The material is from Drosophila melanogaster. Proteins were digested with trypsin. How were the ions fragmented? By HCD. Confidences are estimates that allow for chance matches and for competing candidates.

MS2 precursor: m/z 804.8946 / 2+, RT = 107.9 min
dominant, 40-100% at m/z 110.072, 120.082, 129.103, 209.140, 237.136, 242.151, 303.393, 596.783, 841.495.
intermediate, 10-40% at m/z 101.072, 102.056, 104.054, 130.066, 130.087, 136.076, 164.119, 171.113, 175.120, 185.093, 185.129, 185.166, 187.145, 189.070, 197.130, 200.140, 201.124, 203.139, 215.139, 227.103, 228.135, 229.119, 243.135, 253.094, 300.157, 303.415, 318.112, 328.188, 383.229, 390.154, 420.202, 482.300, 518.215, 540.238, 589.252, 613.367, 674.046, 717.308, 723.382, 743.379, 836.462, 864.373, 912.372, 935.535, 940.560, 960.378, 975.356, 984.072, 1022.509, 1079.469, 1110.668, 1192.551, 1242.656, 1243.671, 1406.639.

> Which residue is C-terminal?
A = alanine.

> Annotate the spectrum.
y2+ +IA 203.139; b2+ +DH 253.094; b3+ +H 390.154; b4+ +Q 518.215; b5+ +A 589.252; b6+ +Q 717.308; b7+ +F 864.373; b9+ +TN 1079.469; b9++ 540.238; b10+ +L 1192.551; b10++ 596.783; b12+ +VD 1406.639; y2-H2O+ 185.129; y3-H2O+ 300.157; internal LVD 328.188; imm(Q) 101.072; imm(H) 110.072; imm(F) 120.082

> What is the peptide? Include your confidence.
{"DHHQAQFTNLVDIA": "99%"}

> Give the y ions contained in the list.
y2.